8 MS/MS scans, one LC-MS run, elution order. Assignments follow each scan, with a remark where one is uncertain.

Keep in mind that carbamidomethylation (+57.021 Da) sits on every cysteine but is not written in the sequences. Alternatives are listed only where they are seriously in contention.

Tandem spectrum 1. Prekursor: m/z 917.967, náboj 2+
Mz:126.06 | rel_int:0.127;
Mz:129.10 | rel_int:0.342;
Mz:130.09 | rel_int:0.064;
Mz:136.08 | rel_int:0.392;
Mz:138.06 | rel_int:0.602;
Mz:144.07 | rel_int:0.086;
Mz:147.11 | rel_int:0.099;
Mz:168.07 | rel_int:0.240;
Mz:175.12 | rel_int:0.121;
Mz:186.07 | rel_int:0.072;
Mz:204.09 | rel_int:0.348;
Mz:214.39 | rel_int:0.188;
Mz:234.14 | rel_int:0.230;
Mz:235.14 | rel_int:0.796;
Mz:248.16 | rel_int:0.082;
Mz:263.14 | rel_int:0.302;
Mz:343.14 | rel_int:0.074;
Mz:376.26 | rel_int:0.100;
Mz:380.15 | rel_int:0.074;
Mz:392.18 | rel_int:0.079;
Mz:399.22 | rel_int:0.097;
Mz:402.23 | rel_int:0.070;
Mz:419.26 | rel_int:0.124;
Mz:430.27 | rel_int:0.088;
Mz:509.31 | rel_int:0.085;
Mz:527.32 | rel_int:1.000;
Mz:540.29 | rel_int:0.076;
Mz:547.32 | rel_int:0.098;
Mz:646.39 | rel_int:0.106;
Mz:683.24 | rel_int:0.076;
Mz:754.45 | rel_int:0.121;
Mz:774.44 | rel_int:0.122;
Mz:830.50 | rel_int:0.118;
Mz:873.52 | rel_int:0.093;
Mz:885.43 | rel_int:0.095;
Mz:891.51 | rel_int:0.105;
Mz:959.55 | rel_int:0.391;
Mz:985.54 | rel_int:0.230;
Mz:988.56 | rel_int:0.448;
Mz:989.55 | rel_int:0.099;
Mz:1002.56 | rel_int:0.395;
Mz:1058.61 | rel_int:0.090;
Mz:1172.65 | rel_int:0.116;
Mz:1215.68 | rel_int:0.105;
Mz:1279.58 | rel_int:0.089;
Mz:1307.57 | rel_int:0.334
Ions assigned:
ion	m/z
y(1) +K	147.11
y(2) +T	248.16
y(3) +K[Carbamyl]	419.26
y(4) +Q	547.32
y(5) +V	646.39
y(6) +Q	774.44
y(7) +V	873.52
y(8) +E	1002.56
b(2) +YV	263.14
b(3) +E	392.18
y(1)-H2O	129.10
y(1)-NH3	130.09
y(3)-NH3	402.23
a(2)	235.14
imm. Y	136.08
Peptide matches: {"YVENNNVEVQVQK[Carbamyl]TK": "90%"}
Molecular formula: C78H127N23O28 | Bonds covered: 10 of 14

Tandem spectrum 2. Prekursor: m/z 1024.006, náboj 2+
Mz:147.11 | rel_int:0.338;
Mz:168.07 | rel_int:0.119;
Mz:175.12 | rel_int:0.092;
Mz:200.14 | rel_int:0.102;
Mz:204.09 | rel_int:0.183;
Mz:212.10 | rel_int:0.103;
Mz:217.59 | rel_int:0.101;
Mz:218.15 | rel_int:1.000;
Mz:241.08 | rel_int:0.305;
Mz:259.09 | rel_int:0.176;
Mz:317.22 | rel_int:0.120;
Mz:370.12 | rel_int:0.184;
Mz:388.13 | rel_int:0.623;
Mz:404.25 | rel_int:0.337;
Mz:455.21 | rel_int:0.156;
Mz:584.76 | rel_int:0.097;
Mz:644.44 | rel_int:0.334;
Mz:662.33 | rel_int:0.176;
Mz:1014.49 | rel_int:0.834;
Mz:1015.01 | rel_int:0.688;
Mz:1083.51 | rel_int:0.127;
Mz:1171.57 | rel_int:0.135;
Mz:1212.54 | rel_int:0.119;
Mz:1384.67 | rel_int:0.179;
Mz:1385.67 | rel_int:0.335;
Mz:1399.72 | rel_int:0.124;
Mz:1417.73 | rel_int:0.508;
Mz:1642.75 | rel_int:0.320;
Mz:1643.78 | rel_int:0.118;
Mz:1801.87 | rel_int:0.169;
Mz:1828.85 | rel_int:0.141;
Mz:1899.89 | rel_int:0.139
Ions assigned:
ion	m/z
y(1) +K	147.11
y(2) +A	218.15
y(3) +V	317.22
y(4) +S	404.25
y(6) +EE	662.33
y(13)	1417.73
b(2) +EE	259.09
b(3) +E	388.13
b(12)	1384.67
b(14) +EE	1642.75
b(16) +SV	1828.85
b(17) +A	1899.89
y(2)-H2O	200.14
y(13)-H2O	1399.72
b(2)-H2O	241.08
b(3)-H2O	370.12
b(12) iso1	1385.67
Peptide matches: {"EEEIQGSLQRVDEESVAK as its M+1 isotope": "99%"}
Molecular formula: C84H140N24O35 | Bonds covered: 8 of 17

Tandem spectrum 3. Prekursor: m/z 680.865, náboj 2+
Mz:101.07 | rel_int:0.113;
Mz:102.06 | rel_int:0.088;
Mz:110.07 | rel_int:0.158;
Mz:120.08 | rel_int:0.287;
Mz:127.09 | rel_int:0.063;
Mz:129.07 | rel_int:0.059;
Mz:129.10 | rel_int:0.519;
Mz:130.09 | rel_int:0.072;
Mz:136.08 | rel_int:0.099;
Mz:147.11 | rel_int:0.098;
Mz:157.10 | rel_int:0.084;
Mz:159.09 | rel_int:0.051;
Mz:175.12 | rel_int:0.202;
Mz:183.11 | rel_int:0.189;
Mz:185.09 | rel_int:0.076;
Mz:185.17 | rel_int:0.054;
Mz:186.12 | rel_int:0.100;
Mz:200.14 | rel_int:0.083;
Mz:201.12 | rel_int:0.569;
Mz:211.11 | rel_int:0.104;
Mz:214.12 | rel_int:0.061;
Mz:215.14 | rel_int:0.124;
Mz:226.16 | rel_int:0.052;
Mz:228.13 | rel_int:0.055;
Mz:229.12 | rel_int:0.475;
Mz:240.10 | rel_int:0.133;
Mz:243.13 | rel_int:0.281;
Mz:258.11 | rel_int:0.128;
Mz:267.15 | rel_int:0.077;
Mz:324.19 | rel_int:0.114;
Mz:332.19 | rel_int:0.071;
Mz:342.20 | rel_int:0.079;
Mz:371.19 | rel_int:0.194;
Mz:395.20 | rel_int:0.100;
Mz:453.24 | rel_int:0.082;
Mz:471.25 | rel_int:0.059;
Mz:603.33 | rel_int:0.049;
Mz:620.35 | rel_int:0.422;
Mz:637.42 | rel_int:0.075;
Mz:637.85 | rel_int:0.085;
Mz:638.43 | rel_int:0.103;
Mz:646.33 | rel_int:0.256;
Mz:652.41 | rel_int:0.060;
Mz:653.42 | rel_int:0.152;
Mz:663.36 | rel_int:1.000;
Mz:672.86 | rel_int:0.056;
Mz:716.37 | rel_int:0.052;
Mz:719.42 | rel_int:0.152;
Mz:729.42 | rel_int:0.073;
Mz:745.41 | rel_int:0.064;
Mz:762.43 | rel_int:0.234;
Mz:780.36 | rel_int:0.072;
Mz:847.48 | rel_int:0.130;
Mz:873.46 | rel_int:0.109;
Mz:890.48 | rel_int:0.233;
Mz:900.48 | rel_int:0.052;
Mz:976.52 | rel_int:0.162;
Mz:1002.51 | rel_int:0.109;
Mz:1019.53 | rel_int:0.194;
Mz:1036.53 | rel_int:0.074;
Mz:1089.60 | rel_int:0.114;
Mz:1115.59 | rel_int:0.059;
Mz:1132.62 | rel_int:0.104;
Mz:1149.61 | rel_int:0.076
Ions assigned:
ion	m/z
y(1) +R	175.12
y(3) +GY	395.20
y(5) +PK[Carbamyl]	663.36
y(5)^2	332.19
y(6) +V	762.43
y(7) +Q	890.48
y(8) +E	1019.53
y(9) +L	1132.62
b(2) +EV	229.12
b(3) +L	342.20
b(4) +E	471.25
y(5)-NH3	646.33
y(6)-NH3	745.41
y(7)-NH3	873.46
y(8)-NH3	1002.51
y(9)-NH3	1115.59
b(2)-H2O	211.11
b(3)-H2O	324.19
b(4)-H2O	453.24
a(1)	102.06
a(2)	201.12
int(QV-CO)	200.14
int(LE-CO)	215.14
int(QV)	228.13
int(EQ-H2O)	240.10
int(LE)	243.13
int(EQ)	258.11
int(LEQ)	371.19
imm. Q	101.07
imm. Y	136.08
Peptide matches: {"EVLEQVPK[Carbamyl]GYR": "90%"}
Molecular formula: C60H97N17O19 | Bonds covered: 7 of 10

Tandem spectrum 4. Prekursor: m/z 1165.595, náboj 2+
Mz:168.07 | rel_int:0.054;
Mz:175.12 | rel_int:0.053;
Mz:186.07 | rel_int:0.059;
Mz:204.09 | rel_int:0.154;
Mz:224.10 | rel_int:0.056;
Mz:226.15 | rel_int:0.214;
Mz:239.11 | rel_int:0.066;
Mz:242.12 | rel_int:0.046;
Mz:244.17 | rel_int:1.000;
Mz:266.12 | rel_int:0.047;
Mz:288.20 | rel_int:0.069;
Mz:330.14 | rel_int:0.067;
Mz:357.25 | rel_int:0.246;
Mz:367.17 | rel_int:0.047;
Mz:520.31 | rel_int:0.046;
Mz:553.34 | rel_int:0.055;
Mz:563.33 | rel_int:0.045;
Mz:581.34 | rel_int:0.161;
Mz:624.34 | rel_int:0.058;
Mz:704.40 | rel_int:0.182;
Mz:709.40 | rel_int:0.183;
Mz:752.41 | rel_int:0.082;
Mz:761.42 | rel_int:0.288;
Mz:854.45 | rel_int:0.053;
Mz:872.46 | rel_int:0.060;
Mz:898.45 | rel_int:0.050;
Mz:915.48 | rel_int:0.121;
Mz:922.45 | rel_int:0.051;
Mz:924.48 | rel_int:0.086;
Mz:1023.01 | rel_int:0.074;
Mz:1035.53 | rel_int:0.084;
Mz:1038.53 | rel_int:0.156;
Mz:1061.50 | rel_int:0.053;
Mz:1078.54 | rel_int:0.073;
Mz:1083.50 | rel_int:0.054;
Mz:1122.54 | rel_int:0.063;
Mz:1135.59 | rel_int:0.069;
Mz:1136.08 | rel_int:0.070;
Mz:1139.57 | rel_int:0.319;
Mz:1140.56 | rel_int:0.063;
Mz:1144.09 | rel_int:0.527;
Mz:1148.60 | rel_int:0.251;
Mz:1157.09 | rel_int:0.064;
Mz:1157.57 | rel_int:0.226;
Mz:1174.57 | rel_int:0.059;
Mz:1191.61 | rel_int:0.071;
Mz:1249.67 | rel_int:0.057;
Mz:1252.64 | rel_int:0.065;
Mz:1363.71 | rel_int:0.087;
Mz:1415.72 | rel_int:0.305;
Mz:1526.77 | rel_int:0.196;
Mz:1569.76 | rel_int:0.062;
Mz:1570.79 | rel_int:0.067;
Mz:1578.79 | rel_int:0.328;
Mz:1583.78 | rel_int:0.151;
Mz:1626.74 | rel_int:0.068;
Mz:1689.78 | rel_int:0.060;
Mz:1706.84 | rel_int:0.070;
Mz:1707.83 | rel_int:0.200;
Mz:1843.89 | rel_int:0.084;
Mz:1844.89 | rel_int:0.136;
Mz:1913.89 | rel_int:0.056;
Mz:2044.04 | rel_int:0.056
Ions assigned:
ion	m/z
y(2) +PK	244.17
y(3) +L	357.25
y(4) +Y	520.31
y(6) +PS	704.40
y(7) +G	761.42
y(8) +Y	924.48
y(9) +N	1038.53
y(10) +T	1139.57
y(11) +I	1252.64
y(12) +Y	1415.72
y(13) +Y	1578.79
y(14) +Q	1706.84
y(15) +H	1843.89
y(15)^2	922.45
b(5)	624.34
b(6) +Q	752.41
b(7) +Y	915.48
b(8) +Y	1078.54
b(9) +I	1191.61
b(12) +TNY	1569.76
y(2)-H2O	226.15
y(10)-NH3	1122.54
b(7)-NH3	898.45
b(8)-NH3	1061.50
b(9)-NH3	1174.57
precursor-NH3^2	1157.09
int(TH)	239.11
int(HQ)	266.12
int(THQ)	367.17
y(15) iso1	1844.89
Peptide matches: {"[Carbamyl]-KTITHQYYITNYGPSYLPK": "75%", "K[Carbamyl]TITHQYYITNYGPSYLPK": "10%"}
Same sequence; the site is what is uncertain.

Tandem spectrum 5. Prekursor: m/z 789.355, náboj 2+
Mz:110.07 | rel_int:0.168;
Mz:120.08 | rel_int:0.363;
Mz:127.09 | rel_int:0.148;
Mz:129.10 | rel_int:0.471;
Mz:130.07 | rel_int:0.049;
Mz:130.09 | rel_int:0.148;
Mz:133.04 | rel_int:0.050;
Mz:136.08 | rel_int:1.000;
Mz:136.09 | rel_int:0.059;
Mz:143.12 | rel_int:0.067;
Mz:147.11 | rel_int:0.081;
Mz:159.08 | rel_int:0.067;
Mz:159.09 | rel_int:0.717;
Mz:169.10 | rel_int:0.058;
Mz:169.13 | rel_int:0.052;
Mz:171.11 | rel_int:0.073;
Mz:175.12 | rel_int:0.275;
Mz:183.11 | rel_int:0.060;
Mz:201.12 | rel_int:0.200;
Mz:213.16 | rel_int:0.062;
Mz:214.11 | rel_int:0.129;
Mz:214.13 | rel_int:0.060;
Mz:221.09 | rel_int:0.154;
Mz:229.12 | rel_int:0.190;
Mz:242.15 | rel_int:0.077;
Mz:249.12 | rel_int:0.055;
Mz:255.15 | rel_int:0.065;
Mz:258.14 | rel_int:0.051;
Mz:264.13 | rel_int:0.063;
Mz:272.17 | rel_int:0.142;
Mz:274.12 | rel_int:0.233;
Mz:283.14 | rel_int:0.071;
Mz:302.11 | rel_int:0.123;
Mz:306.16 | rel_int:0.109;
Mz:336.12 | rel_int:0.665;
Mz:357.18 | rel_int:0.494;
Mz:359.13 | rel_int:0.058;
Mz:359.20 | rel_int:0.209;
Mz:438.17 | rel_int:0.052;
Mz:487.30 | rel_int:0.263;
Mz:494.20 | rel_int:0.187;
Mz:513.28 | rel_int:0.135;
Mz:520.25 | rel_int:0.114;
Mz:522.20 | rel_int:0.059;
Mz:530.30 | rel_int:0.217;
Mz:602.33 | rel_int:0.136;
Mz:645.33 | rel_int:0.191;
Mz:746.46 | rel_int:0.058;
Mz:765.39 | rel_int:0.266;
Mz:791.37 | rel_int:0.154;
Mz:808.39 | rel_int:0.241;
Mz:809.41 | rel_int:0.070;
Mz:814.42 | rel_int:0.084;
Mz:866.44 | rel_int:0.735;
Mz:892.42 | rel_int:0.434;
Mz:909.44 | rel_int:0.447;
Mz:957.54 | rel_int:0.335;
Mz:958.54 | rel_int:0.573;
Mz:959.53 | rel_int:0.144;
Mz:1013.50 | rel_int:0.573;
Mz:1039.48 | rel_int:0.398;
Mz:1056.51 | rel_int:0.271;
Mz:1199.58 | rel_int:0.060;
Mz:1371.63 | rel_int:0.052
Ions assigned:
ion	m/z
y(1) +R	175.12
y(2) +P	272.17
y(3) +S	359.20
y(4) +K[Carbamyl]	530.30
y(5) +D	645.33
y(6) +Y	808.39
y(7) +T	909.44
y(8) +F	1056.51
b(2) +YG	221.09
b(3) +D	336.12
b(4) +W	522.20
y(2)-NH3	255.15
y(4)-NH3	513.28
y(6)-NH3	791.37
y(7)-NH3	892.42
y(8)-NH3	1039.48
y(8)-NH3^2	520.25
a(4)	494.20
int(FT)	249.12
int(DW-CO)	274.12
int(DW)	302.11
int(GDW)	359.13
imm. F	120.08
imm. Y	136.08
imm. W	159.09
Peptide matches: {"YGDWFTYDK[Carbamyl]SPR": "90%"}
Molecular formula: C73H96N18O22 | Bonds covered: 10 of 11

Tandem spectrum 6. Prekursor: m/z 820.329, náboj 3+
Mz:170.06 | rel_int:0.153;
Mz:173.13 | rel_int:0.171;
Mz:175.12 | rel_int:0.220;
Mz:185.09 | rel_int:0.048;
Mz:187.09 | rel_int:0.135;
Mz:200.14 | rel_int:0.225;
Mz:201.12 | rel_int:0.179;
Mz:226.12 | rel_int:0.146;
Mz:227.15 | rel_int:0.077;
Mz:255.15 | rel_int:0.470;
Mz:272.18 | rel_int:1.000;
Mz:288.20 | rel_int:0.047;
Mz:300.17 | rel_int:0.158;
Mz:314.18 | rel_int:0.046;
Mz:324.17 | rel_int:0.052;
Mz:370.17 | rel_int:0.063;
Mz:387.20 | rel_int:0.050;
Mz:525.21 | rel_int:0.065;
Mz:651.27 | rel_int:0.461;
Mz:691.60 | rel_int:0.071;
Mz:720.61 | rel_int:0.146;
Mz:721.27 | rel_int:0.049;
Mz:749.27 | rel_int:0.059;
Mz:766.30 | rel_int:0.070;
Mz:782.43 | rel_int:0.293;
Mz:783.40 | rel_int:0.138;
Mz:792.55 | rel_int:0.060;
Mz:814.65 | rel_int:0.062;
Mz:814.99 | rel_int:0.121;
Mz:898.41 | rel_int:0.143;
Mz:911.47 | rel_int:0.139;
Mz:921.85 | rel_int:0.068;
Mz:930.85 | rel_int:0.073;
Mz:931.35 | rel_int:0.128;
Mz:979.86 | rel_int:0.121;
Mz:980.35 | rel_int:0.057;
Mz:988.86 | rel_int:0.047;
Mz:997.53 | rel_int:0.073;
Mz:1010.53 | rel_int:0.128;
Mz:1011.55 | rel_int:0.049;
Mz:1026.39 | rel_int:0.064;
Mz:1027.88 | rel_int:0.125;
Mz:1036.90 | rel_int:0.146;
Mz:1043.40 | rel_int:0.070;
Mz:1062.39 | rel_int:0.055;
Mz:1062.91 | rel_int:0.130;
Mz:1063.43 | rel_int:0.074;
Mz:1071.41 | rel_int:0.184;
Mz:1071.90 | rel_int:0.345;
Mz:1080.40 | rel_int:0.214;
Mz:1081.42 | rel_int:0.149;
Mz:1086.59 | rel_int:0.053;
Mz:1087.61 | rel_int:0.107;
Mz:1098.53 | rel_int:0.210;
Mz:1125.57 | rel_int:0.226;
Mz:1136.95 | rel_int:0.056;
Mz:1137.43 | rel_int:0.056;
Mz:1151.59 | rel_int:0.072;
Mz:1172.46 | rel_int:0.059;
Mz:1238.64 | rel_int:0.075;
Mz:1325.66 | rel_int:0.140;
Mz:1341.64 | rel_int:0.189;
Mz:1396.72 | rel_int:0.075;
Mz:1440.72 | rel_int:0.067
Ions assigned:
ion	m/z
y(1) +R	175.12
y(6)	651.27
y(7) +D	766.30
y(9) +NY	1043.40
y(10) +E	1172.46
y(16)^2	930.85
y(18)^2 +PD	1036.90
y(18)^3	691.60
y(19)^2 +S	1080.40
y(19)^3	720.61
y(20)^2 +I	1136.95
b(2) +WI	300.17
b(3) +S	387.20
y(7)-NH3	749.27
y(9)-NH3	1026.39
y(16)-H2O^2	921.85
y(17)-NH3^2	979.86
y(18)-H2O^2	1027.88
y(19)-H2O^2	1071.41
y(19)-NH3^2	1071.90
a(2)	272.18
precursor-NH3^3	814.65
int(IS-CO)	173.13
int(SP)	185.09
int(IS)	201.12
precursor-NH3^3 iso1	814.99
y(16)^2 iso1	931.35
Peptide matches: {"WISPDEAAEHLENYDGCMAGR plus a calcium ion in place of two protons (+37.947 Da), site not determined": "40%", "something unlisted": "60%"}

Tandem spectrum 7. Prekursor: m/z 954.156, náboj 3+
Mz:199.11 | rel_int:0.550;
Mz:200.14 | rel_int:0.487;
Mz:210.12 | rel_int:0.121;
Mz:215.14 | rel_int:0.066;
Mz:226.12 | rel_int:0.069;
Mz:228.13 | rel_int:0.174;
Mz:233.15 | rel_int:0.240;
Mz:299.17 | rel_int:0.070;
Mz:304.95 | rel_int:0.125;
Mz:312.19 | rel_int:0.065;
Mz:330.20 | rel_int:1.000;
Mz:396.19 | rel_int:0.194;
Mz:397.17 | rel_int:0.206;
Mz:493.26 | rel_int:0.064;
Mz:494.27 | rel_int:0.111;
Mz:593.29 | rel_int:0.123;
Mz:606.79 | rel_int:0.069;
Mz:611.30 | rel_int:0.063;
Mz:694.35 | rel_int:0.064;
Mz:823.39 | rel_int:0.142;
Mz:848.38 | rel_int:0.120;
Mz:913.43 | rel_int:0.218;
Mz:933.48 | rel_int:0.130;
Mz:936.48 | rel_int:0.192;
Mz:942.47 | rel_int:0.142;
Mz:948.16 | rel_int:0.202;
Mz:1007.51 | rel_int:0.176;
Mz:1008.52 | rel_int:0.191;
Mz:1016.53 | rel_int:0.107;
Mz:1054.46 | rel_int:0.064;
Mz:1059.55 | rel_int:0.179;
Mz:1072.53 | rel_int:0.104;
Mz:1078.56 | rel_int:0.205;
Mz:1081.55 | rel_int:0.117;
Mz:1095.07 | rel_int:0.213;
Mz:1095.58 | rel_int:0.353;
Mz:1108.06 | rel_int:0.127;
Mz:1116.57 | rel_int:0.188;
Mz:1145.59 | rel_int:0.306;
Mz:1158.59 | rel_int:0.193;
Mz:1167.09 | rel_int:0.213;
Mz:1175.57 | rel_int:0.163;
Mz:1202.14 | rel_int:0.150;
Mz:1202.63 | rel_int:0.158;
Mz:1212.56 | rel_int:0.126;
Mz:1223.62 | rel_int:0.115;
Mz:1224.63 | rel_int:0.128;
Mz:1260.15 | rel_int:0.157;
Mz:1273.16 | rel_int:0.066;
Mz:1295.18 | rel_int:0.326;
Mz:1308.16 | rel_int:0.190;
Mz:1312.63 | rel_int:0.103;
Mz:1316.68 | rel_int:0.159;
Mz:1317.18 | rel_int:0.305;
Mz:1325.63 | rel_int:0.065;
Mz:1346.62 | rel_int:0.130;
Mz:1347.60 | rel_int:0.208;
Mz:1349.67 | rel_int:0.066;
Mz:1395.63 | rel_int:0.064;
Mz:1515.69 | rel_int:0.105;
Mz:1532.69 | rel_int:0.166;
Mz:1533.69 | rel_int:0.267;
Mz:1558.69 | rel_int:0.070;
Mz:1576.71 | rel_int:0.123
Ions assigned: no assignments
Peptide matches: unassigned

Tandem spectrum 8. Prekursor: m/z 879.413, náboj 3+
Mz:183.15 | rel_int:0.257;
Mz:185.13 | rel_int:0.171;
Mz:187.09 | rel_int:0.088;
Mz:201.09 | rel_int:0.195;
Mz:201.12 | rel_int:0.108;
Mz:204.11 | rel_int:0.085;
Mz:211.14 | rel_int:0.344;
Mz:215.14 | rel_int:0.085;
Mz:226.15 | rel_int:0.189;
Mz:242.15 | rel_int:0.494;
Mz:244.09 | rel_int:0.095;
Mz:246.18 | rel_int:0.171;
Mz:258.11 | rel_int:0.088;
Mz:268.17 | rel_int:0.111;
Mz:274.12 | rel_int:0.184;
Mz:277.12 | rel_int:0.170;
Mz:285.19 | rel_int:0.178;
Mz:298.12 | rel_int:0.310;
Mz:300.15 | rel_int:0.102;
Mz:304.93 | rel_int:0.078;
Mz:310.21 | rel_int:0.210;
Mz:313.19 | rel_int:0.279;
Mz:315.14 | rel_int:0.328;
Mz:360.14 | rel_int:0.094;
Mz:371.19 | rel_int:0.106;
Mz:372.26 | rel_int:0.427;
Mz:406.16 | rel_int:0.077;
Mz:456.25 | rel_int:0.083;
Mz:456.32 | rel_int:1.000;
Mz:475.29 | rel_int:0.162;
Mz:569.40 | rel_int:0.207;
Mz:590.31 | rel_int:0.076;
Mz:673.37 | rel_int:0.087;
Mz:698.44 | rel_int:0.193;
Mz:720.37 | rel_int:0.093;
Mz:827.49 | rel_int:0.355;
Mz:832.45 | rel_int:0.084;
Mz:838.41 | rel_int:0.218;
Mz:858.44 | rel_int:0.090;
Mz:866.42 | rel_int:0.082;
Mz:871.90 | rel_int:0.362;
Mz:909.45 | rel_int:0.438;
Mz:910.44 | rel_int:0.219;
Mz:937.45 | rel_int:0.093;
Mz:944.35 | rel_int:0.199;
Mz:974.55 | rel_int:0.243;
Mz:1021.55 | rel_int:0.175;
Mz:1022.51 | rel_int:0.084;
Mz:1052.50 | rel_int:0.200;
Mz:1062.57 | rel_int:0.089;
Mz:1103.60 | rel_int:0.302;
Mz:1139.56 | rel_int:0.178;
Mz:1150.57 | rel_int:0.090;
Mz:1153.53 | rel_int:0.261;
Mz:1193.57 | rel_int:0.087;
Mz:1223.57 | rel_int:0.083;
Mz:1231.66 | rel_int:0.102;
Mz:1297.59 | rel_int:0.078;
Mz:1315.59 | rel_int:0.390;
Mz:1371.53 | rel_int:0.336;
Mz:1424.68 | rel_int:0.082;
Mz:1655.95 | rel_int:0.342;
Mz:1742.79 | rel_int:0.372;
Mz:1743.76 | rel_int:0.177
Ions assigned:
ion	m/z
y(4)	475.29
y(5) +D	590.31
y(7) +FE	866.42
y(8) +A	937.45
y(9) +D	1052.50
y(10) +T	1153.53
b(2) +LS	201.12
b(8)	832.45
Peptide matches: {"LSDKFGALYDDAWTDAFEDLTNK as its M+1 isotope": "90%"}
Molecular formula: C119H171N27O41 | Bonds covered: 8 of 22

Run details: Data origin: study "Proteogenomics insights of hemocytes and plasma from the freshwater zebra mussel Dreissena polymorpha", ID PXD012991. This sample is of Dreissena polymorpha origin. The proteins had been digested by trypsin. Acquired on Q Exactive.